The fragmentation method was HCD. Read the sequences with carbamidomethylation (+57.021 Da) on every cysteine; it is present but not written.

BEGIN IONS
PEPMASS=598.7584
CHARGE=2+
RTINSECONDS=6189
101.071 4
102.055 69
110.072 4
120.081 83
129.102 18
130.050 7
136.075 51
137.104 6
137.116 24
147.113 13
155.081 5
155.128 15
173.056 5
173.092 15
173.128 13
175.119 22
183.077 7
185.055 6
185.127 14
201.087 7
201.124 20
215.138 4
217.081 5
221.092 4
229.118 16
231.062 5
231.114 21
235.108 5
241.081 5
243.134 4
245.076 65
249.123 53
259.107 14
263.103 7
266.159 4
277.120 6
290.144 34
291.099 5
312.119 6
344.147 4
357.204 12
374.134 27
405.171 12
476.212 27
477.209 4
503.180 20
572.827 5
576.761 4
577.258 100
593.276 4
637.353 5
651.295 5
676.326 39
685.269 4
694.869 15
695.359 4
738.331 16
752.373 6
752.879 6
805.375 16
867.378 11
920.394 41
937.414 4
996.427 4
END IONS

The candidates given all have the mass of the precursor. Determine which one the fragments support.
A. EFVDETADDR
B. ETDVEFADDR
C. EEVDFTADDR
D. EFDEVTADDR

D; EFDEVTADDR.

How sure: almost certain
Ions assigned: 102.055 -> a1, 120.081 -> immonium F, 155.081 -> internal-TA-H2O, 173.092 -> internal-TA, 173.128 -> internal-VT-CO, 175.119 -> y1, 201.124 -> internal-VT, 217.081 -> internal-DE-CO, 229.118 -> internal-EV, 231.062 -> internal-DD, 235.108 -> internal-FD-CO, 245.076 -> internal-DE, 249.123 -> a2, 259.107 -> b2-H2O, 263.103 -> internal-FD, 277.120 -> b2, 290.144 -> y2, 344.147 -> internal-DEV, 374.134 -> b3-H2O, 405.171 -> y3, 476.212 -> y4, 503.180 -> b4-H2O, 577.258 -> y5, 676.326 -> y6, 805.375 -> y7, 920.394 -> y8